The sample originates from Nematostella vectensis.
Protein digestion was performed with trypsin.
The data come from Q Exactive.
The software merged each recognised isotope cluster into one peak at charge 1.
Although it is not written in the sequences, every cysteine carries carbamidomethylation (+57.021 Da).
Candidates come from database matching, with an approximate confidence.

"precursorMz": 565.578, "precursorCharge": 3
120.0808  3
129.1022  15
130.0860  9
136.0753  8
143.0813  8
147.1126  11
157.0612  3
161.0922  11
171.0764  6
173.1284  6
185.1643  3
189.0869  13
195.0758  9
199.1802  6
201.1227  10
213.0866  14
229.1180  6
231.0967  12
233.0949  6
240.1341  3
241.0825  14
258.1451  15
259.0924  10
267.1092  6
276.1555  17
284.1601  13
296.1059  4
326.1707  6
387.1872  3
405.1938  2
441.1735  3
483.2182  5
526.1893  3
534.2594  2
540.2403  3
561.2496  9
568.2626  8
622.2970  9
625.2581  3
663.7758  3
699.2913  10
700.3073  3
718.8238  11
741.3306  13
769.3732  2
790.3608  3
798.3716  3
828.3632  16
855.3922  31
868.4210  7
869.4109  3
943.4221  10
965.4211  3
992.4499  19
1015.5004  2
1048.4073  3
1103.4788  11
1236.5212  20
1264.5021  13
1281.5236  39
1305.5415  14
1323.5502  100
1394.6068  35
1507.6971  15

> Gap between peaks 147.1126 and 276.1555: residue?
Between the peaks lies a gap of 129.0429, matching glutamate (E), for which the residue mass is 129.0426.

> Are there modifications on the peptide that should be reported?
No, there is none to report.

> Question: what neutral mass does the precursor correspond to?
1693.712 Da; that is (m/z − 1.00728) times 3.

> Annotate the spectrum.
129.1022	y1-H2O+
130.0860	y1-NH3+
136.0753	imm(Y)
147.1126	y1+
173.1284	int. IS-CO
201.1227	int. IS
231.0967	a2+
241.0825	b2-H2O+
258.1451	y2-H2O+
259.0924	b2+
267.1092	int. EH
276.1555	y2+
387.1872	y3-H2O+
405.1938	y3+
561.2496	y9++
568.2626	y4+
718.8238	y12++
798.3716	y6+
855.3922	y7+
992.4499	y8+
1103.4788	y9-H2O+
1236.5212	y10+
1305.5415	y11-H2O+
1323.5502	y11+

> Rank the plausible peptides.
EEISDEHGVMYEEK
Confidence in the match: 0.99
Not ruled out: none found